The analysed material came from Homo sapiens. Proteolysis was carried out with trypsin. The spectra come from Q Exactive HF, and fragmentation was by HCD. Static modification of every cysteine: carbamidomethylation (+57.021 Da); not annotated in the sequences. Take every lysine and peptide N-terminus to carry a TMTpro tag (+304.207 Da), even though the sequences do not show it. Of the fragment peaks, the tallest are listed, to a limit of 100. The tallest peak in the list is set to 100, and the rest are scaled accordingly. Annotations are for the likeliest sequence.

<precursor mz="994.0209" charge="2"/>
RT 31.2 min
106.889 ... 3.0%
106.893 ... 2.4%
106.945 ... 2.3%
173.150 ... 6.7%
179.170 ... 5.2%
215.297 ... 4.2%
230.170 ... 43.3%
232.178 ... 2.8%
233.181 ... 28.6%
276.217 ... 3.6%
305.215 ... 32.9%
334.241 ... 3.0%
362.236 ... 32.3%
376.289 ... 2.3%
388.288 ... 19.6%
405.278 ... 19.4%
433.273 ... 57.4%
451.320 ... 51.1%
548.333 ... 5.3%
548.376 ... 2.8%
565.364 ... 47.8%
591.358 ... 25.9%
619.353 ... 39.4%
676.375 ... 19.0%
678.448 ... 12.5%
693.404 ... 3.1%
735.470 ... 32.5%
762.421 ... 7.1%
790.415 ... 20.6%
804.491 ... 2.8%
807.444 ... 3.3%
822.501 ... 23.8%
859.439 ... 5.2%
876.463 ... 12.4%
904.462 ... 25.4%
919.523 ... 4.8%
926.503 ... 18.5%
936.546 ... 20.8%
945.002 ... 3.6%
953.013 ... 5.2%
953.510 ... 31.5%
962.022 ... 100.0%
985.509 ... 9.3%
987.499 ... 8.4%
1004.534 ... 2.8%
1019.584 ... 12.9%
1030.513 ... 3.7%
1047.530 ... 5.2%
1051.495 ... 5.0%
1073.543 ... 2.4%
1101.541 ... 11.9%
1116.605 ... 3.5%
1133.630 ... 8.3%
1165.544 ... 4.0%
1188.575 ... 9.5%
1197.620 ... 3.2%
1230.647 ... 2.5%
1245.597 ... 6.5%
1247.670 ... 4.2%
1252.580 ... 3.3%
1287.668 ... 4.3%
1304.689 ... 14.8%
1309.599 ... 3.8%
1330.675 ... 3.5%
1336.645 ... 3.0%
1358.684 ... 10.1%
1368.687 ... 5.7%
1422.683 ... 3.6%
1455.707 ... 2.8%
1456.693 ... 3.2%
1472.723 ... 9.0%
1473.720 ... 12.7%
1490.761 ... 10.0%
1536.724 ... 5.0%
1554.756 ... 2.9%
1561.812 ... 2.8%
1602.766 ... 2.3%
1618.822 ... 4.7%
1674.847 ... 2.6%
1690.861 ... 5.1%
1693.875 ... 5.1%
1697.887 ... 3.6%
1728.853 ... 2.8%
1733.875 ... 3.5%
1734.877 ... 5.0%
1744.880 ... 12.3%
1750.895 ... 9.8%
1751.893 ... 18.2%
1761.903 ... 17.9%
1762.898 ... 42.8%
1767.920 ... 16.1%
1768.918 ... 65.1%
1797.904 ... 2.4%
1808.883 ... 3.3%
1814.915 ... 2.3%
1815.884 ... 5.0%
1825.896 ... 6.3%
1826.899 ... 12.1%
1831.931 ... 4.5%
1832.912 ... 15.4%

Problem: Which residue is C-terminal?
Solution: Lysine (K).

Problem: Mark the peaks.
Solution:
- y1 +K, 451.320
- y2 +N, 565.364
- y3 +L, 678.448
- y4 +G, 735.470
- y5 +S, 822.501
- y6 +N, 936.546
- y8 +NM[Oxidation], 1197.620
- y10 +GN, 1368.687
- y11 +W, 1554.756
- b1 +G, 362.236
- b2 +A, 433.273
- b3 +W, 619.353
- b4 +G, 676.375
- b5 +N, 790.415
- b6 +N, 904.462
- b7 +M[Oxidation], 1051.495
- b8 +N, 1165.544
- b9 +S, 1252.580
- b10 +G, 1309.599
- b11 +L, 1422.683
- b12 +N, 1536.724
- y2-NH3, 548.333
- y5-H2O, 804.491
- y6-NH3, 919.523
- y7-CH4SO, 1019.584
- y8-CH4SO, 1133.630
- y9-CH4SO, 1247.670
- y10-CH4SO, 1304.689
- y11-CH4SO, 1490.761
- y12-CH4SO, 1561.812
- b7-CH4SO, 987.499
- b8-CH4SO, 1101.541
- b9-CH4SO, 1188.575
- b10-CH4SO, 1245.597
- b11-CH4SO, 1358.684
- b12-CH4SO, 1472.723
- a1, 334.241
- a2, 405.278
- a3, 591.358
- a5, 762.421
- a6, 876.463
- precursor-CH4SO++, 962.022
- precursor-NH3++, 985.509
- whole tag, 305.215
- b12-CH4SO M+1, 1473.720

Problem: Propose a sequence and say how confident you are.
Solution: GAWGNNM[Oxidation]NSGLNK 0.99

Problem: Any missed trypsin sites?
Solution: No.